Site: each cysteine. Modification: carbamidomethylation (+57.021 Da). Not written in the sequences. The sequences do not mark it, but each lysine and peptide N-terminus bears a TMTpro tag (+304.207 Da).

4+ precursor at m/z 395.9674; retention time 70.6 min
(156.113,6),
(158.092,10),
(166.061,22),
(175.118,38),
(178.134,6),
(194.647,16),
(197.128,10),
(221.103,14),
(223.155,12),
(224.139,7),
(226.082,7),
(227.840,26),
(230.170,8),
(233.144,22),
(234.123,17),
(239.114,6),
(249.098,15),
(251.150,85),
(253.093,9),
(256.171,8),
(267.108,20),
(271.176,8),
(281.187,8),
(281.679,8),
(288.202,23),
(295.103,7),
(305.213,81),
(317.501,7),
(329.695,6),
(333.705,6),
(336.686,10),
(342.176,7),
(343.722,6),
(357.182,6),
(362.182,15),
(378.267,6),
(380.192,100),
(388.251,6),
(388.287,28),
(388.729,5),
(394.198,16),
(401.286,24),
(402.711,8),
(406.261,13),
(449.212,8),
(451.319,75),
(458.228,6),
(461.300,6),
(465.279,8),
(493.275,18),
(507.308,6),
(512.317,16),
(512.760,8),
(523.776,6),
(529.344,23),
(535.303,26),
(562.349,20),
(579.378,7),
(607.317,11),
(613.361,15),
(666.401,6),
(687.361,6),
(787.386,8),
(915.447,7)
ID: TEHDQHQLLR
Assignment confidence: 99%
Mods: only the fixed ones
Monoisotopic mass: 1579.8391 Da
Precursor mass error: +0.9 ppm
Explained intensity: 32%
Bonds covered: 9 of 9
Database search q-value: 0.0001
Protein match: G patch domain-containing protein 2 (GPATCH2, Q9NW75)
Protein positions: 398-407
Taxon: Homo sapiens
Fragment matches:
158.092	y1-NH3
175.118	y1
271.176	y2-NH3
288.202	y2
305.213	intact tag
333.705	y5(2+)
336.686	b3(2+)
378.267	a1
394.198	b4(2+)
401.286	y3
406.261	b1
458.228	b5(2+)
507.308	a2
512.317	y4-NH3
523.776	y8(2+)
529.344	y4
535.303	b2
666.401	y5
787.386	b4
915.447	b5

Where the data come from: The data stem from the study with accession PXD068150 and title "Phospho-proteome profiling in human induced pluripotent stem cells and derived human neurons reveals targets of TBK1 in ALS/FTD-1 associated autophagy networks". The origin of the sample is Homo sapiens. Sample details: method: TMTpro 18-plex, Orbitrap HCD MS2. Digestion was done with trypsin. Peptide fragmentation: HCD.